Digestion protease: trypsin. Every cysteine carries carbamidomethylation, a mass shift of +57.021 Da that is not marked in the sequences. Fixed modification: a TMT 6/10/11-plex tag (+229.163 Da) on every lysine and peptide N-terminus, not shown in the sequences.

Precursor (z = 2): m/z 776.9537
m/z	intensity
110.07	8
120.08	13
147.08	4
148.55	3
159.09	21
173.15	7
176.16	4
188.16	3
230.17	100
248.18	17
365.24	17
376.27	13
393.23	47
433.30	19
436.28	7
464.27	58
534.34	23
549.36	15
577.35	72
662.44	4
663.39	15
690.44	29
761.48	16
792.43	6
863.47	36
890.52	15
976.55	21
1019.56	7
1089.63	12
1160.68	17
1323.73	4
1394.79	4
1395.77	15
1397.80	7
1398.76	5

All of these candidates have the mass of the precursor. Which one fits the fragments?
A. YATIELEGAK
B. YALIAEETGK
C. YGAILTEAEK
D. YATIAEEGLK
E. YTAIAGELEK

Choice B (YALIAEETGK). Looking at matched b and y ions, we get 5 for A, 16 for B, 3 for C, 5 for D and 3 for E.

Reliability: 0.99
Ion assignments:
376.27	y1 +K
433.30	y2 +G
534.34	y3 +T
663.39	y4 +E
792.43	y5 +E
863.47	y6 +A
976.55	y7 +I
1089.63	y8 +L
1160.68	y9 +A
393.23	b1 +Y
464.27	b2 +A
577.35	b3 +L
690.44	b4 +I
761.48	b5 +A
890.52	b6 +E
1019.56	b7 +E
365.24	a1
436.28	a2
549.36	a3
230.17	whole tag